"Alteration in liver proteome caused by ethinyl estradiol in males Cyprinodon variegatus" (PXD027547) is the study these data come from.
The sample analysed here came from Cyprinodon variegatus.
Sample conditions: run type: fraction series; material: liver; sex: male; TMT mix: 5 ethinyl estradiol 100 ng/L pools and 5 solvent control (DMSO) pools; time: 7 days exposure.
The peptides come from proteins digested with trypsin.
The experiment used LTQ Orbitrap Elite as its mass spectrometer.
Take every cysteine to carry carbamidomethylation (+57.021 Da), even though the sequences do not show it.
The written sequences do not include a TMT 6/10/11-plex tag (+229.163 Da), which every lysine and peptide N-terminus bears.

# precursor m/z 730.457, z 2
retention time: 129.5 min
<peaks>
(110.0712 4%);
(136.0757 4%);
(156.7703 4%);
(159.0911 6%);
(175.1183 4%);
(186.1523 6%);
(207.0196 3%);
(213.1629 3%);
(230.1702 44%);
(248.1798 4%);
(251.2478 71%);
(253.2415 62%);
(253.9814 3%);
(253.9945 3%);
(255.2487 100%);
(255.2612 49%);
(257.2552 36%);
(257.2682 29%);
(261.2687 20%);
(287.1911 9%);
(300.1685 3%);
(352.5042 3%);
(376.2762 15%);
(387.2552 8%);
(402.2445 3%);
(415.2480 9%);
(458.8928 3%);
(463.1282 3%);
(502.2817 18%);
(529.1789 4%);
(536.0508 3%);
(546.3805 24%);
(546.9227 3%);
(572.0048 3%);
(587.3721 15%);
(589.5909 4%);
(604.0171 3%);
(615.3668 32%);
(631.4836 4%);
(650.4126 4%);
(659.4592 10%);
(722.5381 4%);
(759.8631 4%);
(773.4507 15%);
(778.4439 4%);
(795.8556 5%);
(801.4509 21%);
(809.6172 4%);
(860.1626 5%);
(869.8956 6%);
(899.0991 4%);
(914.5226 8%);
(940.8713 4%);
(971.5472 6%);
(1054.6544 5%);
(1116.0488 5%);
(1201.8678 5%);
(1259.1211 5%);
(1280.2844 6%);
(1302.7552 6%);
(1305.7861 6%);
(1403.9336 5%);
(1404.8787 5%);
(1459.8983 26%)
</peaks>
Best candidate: GQSLWIGIK
Confidence: 0.99
PTMs: only the fixed ones
Theoretical neutral mass: 1458.8964 Da
Bond coverage: 8 of 8
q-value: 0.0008
Measured neutral mass: 1458.899 Da
Peaks accounted for:
<peaks>
(110.0712 4%) (none);
(136.0757 4%) (none);
(156.7703 4%) (none);
(159.0911 6%) (immonium W);
(175.1183 4%) (none);
(186.1523 6%) (none);
(207.0196 3%) (none);
(213.1629 3%) (none);
(230.1702 44%) (intact tag);
(248.1798 4%) (none);
(251.2478 71%) (none);
(253.2415 62%) (none);
(253.9814 3%) (none);
(253.9945 3%) (none);
(255.2487 100%) (none);
(255.2612 49%) (none);
(257.2552 36%) (none);
(257.2682 29%) (none);
(261.2687 20%) (none);
(287.1911 9%) (b1);
(300.1685 3%) (none);
(352.5042 3%) (none);
(376.2762 15%) (y1);
(387.2552 8%) (a2);
(402.2445 3%) (none);
(415.2480 9%) (b2);
(458.8928 3%) (none);
(463.1282 3%) (none);
(502.2817 18%) (b3);
(529.1789 4%) (none);
(536.0508 3%) (none);
(546.3805 24%) (y3);
(546.9227 3%) (none);
(572.0048 3%) (none);
(587.3721 15%) (y8++);
(589.5909 4%) (none);
(604.0171 3%) (none);
(615.3668 32%) (b4);
(631.4836 4%) (none);
(650.4126 4%) (none);
(659.4592 10%) (y4);
(722.5381 4%) (none);
(759.8631 4%) (none);
(773.4507 15%) (a5);
(778.4439 4%) (none);
(795.8556 5%) (none);
(801.4509 21%) (b5);
(809.6172 4%) (none);
(860.1626 5%) (none);
(869.8956 6%) (none);
(899.0991 4%) (none);
(914.5226 8%) (b6);
(940.8713 4%) (none);
(971.5472 6%) (b7);
(1054.6544 5%) (none);
(1116.0488 5%) (none);
(1201.8678 5%) (none);
(1259.1211 5%) (none);
(1280.2844 6%) (none);
(1302.7552 6%) (none);
(1305.7861 6%) (none);
(1403.9336 5%) (none);
(1404.8787 5%) (none);
(1459.8983 26%) (precursor)
</peaks>